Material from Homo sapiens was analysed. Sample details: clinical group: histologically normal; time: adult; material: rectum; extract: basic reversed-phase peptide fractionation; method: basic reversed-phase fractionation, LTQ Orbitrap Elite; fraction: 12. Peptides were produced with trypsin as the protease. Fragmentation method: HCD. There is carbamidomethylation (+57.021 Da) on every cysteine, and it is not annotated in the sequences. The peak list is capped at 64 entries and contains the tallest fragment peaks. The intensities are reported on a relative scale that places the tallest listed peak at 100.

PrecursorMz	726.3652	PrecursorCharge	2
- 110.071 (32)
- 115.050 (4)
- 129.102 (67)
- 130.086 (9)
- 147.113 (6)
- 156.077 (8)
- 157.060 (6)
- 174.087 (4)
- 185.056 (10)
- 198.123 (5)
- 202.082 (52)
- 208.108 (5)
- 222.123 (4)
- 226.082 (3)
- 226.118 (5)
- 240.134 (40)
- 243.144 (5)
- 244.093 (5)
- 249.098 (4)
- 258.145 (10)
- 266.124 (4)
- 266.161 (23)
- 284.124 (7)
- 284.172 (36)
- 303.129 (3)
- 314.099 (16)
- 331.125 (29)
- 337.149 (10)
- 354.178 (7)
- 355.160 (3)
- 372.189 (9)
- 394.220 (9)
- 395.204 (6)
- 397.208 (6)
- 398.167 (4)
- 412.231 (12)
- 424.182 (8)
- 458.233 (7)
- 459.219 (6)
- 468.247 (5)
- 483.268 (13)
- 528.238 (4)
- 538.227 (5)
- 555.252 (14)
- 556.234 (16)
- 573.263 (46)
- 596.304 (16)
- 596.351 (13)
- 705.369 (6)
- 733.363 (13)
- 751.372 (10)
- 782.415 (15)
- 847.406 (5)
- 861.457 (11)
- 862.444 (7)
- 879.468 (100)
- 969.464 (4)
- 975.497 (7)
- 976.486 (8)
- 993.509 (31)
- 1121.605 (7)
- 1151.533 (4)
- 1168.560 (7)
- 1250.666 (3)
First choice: SNEKNPGELAQHK
P(correct): 99%
Theoretical neutral mass: 1450.7165 Da
Protein match: Supervillin (SVIL, O95425)
Protein positions: 1688-1700
Precursor neutral mass: 1450.716 Da
Order not fixed by the main ion series: S1-N2, G7-E8
Explained peaks: y8 at 879.468 | y1-18 at 129.102 | b2 at 202.082 | b5 at 573.263 | int(EK-18) at 240.134 | y2 at 284.172 | imm H at 110.071 | y9 at 993.509 | b3 at 331.125 | y2-18 at 266.161 | b3-17 at 314.099 | b5-17 at 556.234 | int(PGELAQ) at 596.304 | y7 at 782.415 | b5-18 at 555.252 | y4 at 483.268 | y5 at 596.351 | y3 at 412.231 | y8-18 at 861.457 | b2-17 at 185.056 | int(EK) at 258.145 | y3-18 at 394.220 | y1-17 at 130.086 | int(NEK) at 372.189 | y9-17 at 976.486 | int(PGE) at 284.124 | y9-18 at 975.497 | int(NEK-18) at 354.178 | y8-17 at 862.444 | y10 at 1121.605 | b11 at 1168.560 | y1 at 147.113 | int(PGEL) at 397.208 | y3-17 at 395.204 | b4 at 459.219 | int(NE) at 244.093 | int(KN) at 243.144 | int(PGELA) at 468.247 | b9 at 969.464 | int(NPGE) at 398.167 | b11-17 at 1151.533 | a2 at 174.087 | int(QH) at 266.124 | int(NE-18) at 226.082 | a3 at 303.129